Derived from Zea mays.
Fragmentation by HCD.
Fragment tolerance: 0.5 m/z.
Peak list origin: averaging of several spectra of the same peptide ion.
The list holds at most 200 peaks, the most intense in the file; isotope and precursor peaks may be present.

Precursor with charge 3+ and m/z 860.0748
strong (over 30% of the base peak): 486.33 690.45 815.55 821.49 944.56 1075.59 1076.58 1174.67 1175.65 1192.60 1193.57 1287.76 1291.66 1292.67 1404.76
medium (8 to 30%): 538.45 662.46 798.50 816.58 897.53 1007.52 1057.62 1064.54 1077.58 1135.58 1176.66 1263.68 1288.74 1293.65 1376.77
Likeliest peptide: DRDGFVMGEGAGVLVMESLEHAMK (99%)
Mods: none
Elemental formula: C109H176N30O36S3
Calculated mass: 2577.2026 Da
Stretches of unproven order: D1-V6, G8-E9, S18-E20, H21-K24
Ions assigned: 486.33 y4, 815.55 y7, 944.56 y8, 1075.59 y9, 538.45 y9++, 1174.67 y10, 1287.76 y11, 690.45 b6, 821.49 b7, 1007.52 b9, 1064.54 b10, 1135.58 b11, 1192.60 b12, 1291.66 b13, 1404.76 b14, 798.50 y7-NH3, 1057.62 y9-H2O, 662.46 a6, 1263.68 a13, 1376.77 a14, 816.58 y7 iso1, 1076.58 y9 iso1, 1175.65 y10 iso1, 1193.57 b12 iso1, 1288.74 y11 iso1, 1292.67 b13 iso1